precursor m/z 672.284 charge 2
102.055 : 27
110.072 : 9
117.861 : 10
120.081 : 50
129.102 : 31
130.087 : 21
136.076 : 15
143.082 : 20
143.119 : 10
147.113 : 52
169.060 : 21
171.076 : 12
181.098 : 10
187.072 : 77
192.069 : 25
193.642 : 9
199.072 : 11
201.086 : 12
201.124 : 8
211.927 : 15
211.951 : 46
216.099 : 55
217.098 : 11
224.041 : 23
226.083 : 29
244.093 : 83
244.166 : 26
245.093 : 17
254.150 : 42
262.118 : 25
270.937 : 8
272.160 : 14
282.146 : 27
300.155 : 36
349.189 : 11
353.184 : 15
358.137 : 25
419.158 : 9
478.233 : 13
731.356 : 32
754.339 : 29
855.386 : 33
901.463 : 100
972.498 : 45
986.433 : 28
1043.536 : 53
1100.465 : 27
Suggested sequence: NENMTFEEAMK
P(correct): 0.99
Monoisotopic mass: 1342.5533 Da; Explained intensity: 39%; Backbone bonds with an ion: 7 of 10; Protein match: Exodeoxyribonuclease 7 small subunit (xseB, P54522); Residues: 7-17; Organism: Bacillus subtilis
Peak identities:
immonium E: 102.055
immonium F: 120.081
y1-H2O: 129.102
y1-NH3: 130.087
y1: 147.113
a2: 216.099
b2-H2O: 226.083
b2: 244.093
y3: 349.189
b3: 358.137
y4: 478.233
y6: 754.339
y7: 855.386
y8: 986.433
y9: 1100.465

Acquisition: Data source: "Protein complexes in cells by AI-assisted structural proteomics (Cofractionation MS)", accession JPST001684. The sample was prepared from Bacillus subtilis subsp. subtilis str. 168. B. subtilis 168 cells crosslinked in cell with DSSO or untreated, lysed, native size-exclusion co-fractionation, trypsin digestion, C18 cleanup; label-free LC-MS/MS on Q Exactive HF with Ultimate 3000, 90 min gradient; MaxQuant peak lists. Sample details: strain: 168. Cleaved with trypsin.